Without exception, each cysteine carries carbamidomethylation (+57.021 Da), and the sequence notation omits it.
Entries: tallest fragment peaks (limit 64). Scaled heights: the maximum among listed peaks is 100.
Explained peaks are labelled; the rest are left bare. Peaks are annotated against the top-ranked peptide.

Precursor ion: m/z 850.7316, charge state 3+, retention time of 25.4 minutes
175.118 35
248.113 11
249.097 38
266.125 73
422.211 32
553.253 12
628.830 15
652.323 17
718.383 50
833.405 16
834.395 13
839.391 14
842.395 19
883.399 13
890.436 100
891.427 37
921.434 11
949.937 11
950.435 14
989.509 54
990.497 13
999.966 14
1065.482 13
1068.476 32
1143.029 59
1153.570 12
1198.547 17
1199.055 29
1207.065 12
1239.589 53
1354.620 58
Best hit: no reliable match
Neutral mass: 2549.173 Da

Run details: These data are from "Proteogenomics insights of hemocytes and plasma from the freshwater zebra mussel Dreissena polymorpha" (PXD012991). Organism: Dreissena polymorpha. Peptides were produced with trypsin as the protease. Measured on Q Exactive.